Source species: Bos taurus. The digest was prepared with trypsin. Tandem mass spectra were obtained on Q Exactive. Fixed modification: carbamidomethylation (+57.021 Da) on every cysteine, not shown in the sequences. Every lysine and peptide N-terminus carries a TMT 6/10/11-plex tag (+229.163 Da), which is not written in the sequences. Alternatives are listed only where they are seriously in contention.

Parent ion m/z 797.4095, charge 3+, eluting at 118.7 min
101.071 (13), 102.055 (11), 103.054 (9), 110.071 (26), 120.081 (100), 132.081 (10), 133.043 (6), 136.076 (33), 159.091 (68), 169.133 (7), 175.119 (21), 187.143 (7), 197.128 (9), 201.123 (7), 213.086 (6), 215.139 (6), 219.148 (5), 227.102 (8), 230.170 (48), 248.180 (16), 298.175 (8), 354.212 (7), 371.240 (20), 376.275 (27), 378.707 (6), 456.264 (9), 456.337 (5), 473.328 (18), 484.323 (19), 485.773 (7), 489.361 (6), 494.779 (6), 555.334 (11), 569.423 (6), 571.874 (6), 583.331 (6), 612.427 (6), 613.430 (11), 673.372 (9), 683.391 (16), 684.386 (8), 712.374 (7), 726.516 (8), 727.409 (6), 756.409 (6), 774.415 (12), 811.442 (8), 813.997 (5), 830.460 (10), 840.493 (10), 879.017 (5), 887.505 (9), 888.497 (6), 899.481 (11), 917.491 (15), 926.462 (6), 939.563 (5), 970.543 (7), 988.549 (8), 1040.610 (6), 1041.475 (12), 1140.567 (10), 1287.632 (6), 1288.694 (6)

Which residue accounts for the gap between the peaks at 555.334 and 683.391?
The gap comes to 128.057. The residue that fits is glutamine (Q), residue mass 128.059.

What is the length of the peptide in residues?
Its length is 18 residues.

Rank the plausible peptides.
PEVQFSWFVDDVEVHTAR 99%

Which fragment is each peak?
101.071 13 imm(Q)
102.055 11 imm(E)
103.054 9 ?
110.071 26 imm(H)
120.081 100 imm(F)
132.081 10 ?
133.043 6 ?
136.076 33 ?
159.091 68 imm(W)
169.133 7 ?
175.119 21 y1
187.143 7 ?
197.128 9 ?
201.123 7 ?
213.086 6 ?
215.139 6 ?
219.148 5 ?
227.102 8 ?
230.170 48 cleaved tag
248.180 16 ?
298.175 8 ?
354.212 7 ?
371.240 20 ?
376.275 27 ?
378.707 6 ?
456.264 9 b2
456.337 5 ?
473.328 18 ?
484.323 19 ?
485.773 7 ?
489.361 6 ?
494.779 6 ?
555.334 11 b3
569.423 6 ?
571.874 6 ?
583.331 6 y5
612.427 6 ?
613.430 11 ?
673.372 9 ?
683.391 16 b4
684.386 8 ?
712.374 7 y6
726.516 8 ?
727.409 6 ?
756.409 6 ?
774.415 12 ?
811.442 8 y7
813.997 5 ?
830.460 10 b5
840.493 10 ?
879.017 5 ?
887.505 9 ?
888.497 6 ?
899.481 11 b6-H2O
917.491 15 b6
926.462 6 y8
939.563 5 ?
970.543 7 ?
988.549 8 ?
1040.610 6 ?
1041.475 12 ?
1140.567 10 y10
1287.632 6 y11
1288.694 6 ?

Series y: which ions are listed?
y1, y5, y6, y7, y8, y10 and y11.

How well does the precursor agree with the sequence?
Error in ppm: +6.7 (calculated m/z 797.4041).

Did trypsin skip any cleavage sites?
Missed cleavages: none.

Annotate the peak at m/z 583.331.
That peak, m/z 583.331, is y5: the last 5 residues (VHTAR), charge 1+.